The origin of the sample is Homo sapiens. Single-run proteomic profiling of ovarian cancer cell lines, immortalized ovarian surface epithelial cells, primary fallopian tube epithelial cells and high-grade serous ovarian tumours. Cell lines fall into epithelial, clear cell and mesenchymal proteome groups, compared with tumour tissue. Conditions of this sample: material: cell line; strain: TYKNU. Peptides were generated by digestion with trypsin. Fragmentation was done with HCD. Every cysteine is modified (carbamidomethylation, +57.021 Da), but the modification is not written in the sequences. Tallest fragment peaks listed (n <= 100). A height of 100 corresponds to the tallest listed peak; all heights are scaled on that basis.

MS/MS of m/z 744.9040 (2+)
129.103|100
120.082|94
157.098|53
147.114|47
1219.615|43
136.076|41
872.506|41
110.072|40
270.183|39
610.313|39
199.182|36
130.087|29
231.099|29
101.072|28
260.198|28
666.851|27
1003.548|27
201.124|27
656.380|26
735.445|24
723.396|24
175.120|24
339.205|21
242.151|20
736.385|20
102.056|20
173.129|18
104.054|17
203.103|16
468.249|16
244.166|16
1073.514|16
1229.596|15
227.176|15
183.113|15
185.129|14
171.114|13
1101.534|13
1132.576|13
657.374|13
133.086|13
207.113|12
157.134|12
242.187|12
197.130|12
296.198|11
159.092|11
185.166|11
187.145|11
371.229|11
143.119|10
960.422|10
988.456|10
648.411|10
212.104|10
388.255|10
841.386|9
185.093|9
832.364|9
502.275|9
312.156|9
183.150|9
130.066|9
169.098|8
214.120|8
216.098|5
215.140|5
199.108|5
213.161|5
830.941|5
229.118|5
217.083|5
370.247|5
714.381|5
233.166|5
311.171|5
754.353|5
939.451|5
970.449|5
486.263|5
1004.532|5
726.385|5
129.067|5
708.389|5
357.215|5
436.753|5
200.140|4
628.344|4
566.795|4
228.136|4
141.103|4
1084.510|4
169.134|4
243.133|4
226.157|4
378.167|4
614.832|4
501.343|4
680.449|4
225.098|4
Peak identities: {"147.114": "y1", "260.198": "y2", "388.255": "y3", "501.343": "y4", "648.411": "y5", "735.445": "y6", "872.506": "y7", "436.753": "y7(2+)", "1003.548": "y8", "502.275": "y8(2+)", "1132.576": "y9", "566.795": "y9(2+)", "1219.615": "y10", "610.313": "y10(2+)", "666.851": "y11(2+)", "157.098": "b1", "270.183": "b2", "357.215": "b3", "486.263": "b4", "754.353": "b6", "841.386": "b7", "988.456": "b8", "1101.534": "b9", "1229.596": "b10", "130.087": "y1-17", "370.247": "y3-18", "371.229": "y3-17", "339.205": "b3-18", "468.249": "b4-18", "970.449": "b8-18", "129.103": "a1", "242.187": "a2", "736.385": "p-17(2+)", "173.129": "int IS-28", "183.113": "int IS-18", "201.124": "int IS", "217.083": "int SE", "225.098": "int HS", "242.151": "int IQ", "101.072": "immonium Q", "102.056": "immonium E", "104.054": "immonium M", "110.072": "immonium H", "120.082": "immonium F"}
Rank 1: [Carbamyl]-LISEMHSFIQIK - high, 99%
Mods: carbamylation on the N-terminus | Explained intensity: 63% | Bonds covered: 11 of 11 | From protein: Gamma-interferon-inducible protein 16 (IFI16, Q16666) | Protein positions: 378-389 | Organism: Homo sapiens | Precursor neutral mass: 1487.793 Da